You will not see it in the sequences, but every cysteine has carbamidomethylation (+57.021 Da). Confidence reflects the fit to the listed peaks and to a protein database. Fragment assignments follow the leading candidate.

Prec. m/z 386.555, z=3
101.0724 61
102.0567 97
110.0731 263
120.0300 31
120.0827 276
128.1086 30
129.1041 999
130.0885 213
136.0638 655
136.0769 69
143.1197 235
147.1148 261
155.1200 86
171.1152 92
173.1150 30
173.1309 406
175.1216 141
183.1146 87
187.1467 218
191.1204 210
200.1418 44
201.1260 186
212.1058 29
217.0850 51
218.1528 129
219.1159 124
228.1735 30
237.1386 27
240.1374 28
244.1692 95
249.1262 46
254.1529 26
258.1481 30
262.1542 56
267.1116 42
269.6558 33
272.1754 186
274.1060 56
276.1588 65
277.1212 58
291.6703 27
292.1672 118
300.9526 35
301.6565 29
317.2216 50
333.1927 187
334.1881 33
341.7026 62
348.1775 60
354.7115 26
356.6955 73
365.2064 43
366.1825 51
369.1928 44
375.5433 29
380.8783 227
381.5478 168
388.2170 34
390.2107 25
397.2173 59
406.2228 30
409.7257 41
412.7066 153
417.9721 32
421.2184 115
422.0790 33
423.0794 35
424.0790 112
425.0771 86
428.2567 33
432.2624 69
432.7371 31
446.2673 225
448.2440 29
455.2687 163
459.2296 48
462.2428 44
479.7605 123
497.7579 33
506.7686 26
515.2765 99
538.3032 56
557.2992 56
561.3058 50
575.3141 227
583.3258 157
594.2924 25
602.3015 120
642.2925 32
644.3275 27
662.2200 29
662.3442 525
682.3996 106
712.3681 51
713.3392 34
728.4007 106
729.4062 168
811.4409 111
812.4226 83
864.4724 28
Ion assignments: 147.11 (y1 +K) | 218.15 (y2 +A) | 317.22 (y3 +V) | 446.27 (y4 +E) | 583.33 (y5 +H) | 292.17 (y5++) | 682.40 (y6 +V) | 341.70 (y6++) | 811.44 (y7 +E) | 406.22 (y7++) | 479.76 (y8++ +F) | 515.28 (y9++ +A) | 200.14 (b2 +KA) | 356.70 (b6++) | 421.22 (b7++ +E) | 129.10 (y1-H2O) | 130.09 (y1-NH3) | 201.13 (y2-NH3) | 428.26 (y4-H2O) | 333.19 (y6-NH3++) | 397.22 (y7-H2O++) | 506.77 (y9-NH3++) | 183.11 (b2-NH3) | 459.23 (b4-NH3) | 412.71 (b7-NH3++) | 462.24 (b8-NH3++) | 497.76 (b9-NH3++) | 380.88 (parent-NH3+++) | 366.18 (int. EVH) | 102.06 (immonium E) | 110.07 (immonium H) | 120.08 (immonium F)
Shortlist: {"KAFEVHEVAK": 0.99}
Mods: none; Calculated mass: 1156.6241 Da; Share of listed intensity explained: 44%; Cleavages seen: 9 of 9; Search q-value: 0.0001; Protein: TatD family hydrolase (RAK27_11520, A0AAW9K7R4); Residues: 182-191; Species: Carnobacterium maltaromaticum; Order taken from the database: none

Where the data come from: Experimental condition: material: bacterial cells; medium: meat simulation medium; time: exponential growth phase. Digest: trypsin. Tandem mass spectra were obtained on Q Exactive HF-X by means of HCD fragmentation.